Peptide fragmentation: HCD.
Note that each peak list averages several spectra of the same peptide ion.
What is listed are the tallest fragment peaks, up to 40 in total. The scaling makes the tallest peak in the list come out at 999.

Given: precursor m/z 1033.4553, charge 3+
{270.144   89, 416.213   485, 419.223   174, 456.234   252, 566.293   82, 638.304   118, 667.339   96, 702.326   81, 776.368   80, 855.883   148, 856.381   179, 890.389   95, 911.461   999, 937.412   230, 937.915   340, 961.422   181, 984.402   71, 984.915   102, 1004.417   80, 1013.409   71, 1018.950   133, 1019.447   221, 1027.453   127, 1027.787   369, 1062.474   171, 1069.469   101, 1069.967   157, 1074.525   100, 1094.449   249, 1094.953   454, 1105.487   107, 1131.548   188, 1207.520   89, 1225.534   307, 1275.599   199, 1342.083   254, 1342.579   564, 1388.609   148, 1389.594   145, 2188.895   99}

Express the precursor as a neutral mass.
3097.344 Da, found by subtracting 1.00728 from the m/z and multiplying the difference by 3.

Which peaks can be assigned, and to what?
ion	m/z
y5	419.22
y6	566.29
y7	667.34
y9	911.46
y9++	456.23
y10	1074.53
y11	1131.55
y13	1275.60
y13++	638.30
y14++	702.33
y16++	855.88
y17++	937.41
y18++	1018.95
y19++	1069.47
y24++	1342.08
b4	416.21
b8	890.39
b9	961.42
b10	1062.47
b11	1225.53
b12	1388.61
b3-H2O	270.14
b11-H2O	1207.52
parent-H2O+++	1027.45
parent-NH3+++	1027.79
y16++ iso1	856.38
y17++ iso1	937.92
y18++ iso1	1019.45
y19++ iso1	1069.97
y24++ iso1	1342.58
b12 iso1	1389.59

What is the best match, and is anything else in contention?
SSLQPDDFATYYC(cam)FQGSGYPFTFGGGTK - 99%

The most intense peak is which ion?
The m/z 911.461 peak is y9, meaning the last 9 residues (PFTFGGGTK), charge 1+.

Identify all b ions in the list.
b4, b8, b9, b10, b11 and b12.

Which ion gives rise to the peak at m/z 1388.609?
m/z 1388.609 is labelled b12, which refers to the first 12 residues (SSLQPDDFATYY), charge 1+.

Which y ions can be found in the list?
y5, y6, y7, y9, y10, y11, y13, y14, y16, y17, y18, y19 and y24.